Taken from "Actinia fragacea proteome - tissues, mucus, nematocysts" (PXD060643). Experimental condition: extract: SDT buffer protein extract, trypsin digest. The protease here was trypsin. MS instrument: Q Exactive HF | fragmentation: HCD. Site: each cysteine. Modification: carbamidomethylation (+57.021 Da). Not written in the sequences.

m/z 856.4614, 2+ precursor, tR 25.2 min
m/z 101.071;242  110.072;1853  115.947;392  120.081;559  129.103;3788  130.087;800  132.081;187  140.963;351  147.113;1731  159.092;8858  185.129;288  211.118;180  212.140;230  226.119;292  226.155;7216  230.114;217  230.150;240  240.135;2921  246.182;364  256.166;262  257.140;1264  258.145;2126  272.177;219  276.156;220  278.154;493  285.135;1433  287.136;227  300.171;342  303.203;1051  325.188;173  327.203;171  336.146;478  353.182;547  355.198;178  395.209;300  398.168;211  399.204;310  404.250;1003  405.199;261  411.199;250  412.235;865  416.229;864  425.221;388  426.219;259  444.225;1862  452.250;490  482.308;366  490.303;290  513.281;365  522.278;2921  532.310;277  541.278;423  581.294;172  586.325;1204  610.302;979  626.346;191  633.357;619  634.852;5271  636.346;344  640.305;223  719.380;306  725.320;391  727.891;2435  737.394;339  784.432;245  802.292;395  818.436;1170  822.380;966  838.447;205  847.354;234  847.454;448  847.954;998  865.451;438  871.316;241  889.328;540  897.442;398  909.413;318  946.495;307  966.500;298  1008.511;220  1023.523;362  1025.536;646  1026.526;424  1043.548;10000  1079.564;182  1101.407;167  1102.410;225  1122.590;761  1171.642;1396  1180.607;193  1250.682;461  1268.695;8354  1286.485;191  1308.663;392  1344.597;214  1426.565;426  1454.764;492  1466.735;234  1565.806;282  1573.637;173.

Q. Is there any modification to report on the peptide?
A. No modification to report.

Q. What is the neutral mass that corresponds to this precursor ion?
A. Result 1710.908 Da; calc: (m/z − 1.00728) × 2.

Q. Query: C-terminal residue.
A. Lysine, written K.

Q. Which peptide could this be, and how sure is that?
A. GSIWPKPQGQTQTGVK, very strong, 99%

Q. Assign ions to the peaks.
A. Imm-Q = 101.071, y1-H2O+ = 129.103, y1-NH3+ = 130.087, y1+ = 147.113, Imm-W = 159.092, int. PQ = 226.119, int. PK = 226.155, int. QT = 230.114, a3+ = 230.150, b3-H2O+ = 240.135, y2+ = 246.182, b3+ = 258.145, int. IW-CO = 272.177, int. GQT = 287.136, int. IW = 300.171, y3+ = 303.203, y4+ = 404.250, int. PQGQ = 411.199, int. WPK = 412.235, a4+ = 416.229, b4+ = 444.225, a5+ = 513.281, y10++ = 522.278, y5+ = 532.310, b5+ = 541.278, y11++ = 586.325, y6+ = 633.357, y12++ = 634.852, int. PKPQGQ = 636.346, int. PQGQTQ = 640.305, y13-NH3++ = 719.380, y13++ = 727.891, y14++ = 784.432, y8+ = 818.436, parent-H2O++ = 847.454, parent-NH3++ = 847.954, y9+ = 946.495, y10-H2O+ = 1025.536, y10-NH3+ = 1026.526, y10+ = 1043.548, b10+ = 1079.564, y11+ = 1171.642, b11+ = 1180.607, y12-H2O+ = 1250.682, y12+ = 1268.695, b12+ = 1308.663, y13+ = 1454.764, b14+ = 1466.735, b15+ = 1565.806